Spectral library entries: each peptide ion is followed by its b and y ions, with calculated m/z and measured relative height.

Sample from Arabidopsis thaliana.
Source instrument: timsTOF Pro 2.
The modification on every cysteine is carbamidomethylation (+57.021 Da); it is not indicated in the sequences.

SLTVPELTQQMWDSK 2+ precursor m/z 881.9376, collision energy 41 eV
302.17 75 (b3)
535.25 76 (y4)
666.29 81 (y5)
794.35 24 (y6)
922.41 100 (y7)
1023.46 66 (y8)
1362.64 50 (y11)
1461.70 53 (y12)

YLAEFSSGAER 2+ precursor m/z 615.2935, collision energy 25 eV
277.15 94 (b2)
304.16 75 (y2)
348.19 73 (b3)
432.22 78 (y4)
519.25 55 (y5)
606.28 33 (y6)
753.35 48 (y7)
882.40 67 (y8)
926.43 85 (b9)
953.43 100 (y9)
1066.52 98 (y10)

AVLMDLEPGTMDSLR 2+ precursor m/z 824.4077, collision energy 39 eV
284.20 26 (b3)
288.20 49 (y2)
375.24 54 (y3)
490.26 31 (y4)
530.26 97 (b5)
643.35 26 (b6)
722.35 4 (y6)
772.39 33 (b7)
779.37 20 (y7)
876.42 100 (y8)
1005.47 26 (y9)
1118.55 28 (y10)
1233.58 44 (y11)
1364.62 4 (y12)
1477.70 18 (y13)

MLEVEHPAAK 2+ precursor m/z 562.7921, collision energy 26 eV
374.17 52 (b3)
386.24 88 (y4)
473.24 67 (b4)
523.30 57 (y5)
652.34 70 (y6)
739.34 43 (b6)
751.41 100 (y7)
880.45 87 (y8)
978.47 34 (b9)
993.54 44 (y9)

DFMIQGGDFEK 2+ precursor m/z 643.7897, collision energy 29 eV
263.10 100 (b2)
394.14 73 (b3)
423.22 66 (y3)
507.23 42 (b4)
595.27 47 (y5)
652.29 58 (y6)
780.35 52 (y7)
893.44 32 (y8)

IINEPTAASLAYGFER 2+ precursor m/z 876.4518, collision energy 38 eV
341.22 61 (b3)
470.26 76 (b4)
508.25 100 (y4)
567.31 71 (b5)
671.31 72 (y5)
742.35 51 (y6)
855.44 58 (y7)
942.47 24 (y8)
1013.51 66 (y9)
1084.54 65 (y10)
1282.64 41 (y12)